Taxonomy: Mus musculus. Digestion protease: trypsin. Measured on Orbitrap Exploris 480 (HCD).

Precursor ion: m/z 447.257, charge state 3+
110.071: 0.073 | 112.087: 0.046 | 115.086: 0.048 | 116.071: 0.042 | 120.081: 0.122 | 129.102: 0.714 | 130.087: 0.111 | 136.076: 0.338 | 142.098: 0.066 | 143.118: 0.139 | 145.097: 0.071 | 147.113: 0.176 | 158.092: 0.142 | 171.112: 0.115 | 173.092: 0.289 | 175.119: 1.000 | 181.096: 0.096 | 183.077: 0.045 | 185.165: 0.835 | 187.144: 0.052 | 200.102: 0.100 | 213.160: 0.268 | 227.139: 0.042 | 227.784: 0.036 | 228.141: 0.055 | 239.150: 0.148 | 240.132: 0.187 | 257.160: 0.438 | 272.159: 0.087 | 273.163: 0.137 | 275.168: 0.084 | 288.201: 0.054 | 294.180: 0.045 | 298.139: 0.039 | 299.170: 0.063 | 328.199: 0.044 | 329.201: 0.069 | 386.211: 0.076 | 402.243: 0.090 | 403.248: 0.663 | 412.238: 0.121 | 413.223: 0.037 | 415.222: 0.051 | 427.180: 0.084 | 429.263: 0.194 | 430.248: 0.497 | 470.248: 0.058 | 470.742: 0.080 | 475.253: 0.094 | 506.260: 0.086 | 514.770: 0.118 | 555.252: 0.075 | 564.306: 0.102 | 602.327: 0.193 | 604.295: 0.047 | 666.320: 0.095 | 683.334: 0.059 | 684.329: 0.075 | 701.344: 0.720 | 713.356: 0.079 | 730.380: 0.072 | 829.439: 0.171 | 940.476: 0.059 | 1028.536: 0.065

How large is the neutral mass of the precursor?
1338.749 Da. Working: subtract the proton mass 1.00728 from the m/z, then multiply by 3.

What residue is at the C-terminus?
That is lysine (K).

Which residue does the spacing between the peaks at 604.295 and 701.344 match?
Taking the difference yields 97.049, in agreement with proline (P), residue mass 97.053.

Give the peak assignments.
a2+ 185.165 | y6+ 701.344 | y1-H2O+ 129.102 | y2-H2O+ 257.160 | b2+ 213.160 | y1+ 147.113 | y7+ 829.439 | y9++ 514.770 | y1-NH3+ 130.087 | y10++ 564.306 | y4+ 475.253 | y9-NH3++ 506.260 | int PEAE 427.180 | y2+ 275.168 | y8-NH3++ 470.742 | y9+ 1028.536 | int VAQ 299.170 | y6-H2O+ 683.334 | y8-NH3+ 940.476 | y8-H2O++ 470.248 | y7++ 415.222 | y5+ 604.295 | int AQK 328.199 | int PEA 298.139

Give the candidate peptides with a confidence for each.
1) VIVAQKPEAEQK (prob. 99%)

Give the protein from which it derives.
Pre-mRNA-splicing factor CWC22 homolog (Cwc22, Q8C5N3), residues 652 to 663 (not unique: other genes encoding it, 3).

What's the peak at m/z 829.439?
m/z 829.439 represents y7+, namely the last 7 residues (KPEAEQK), charge 1+.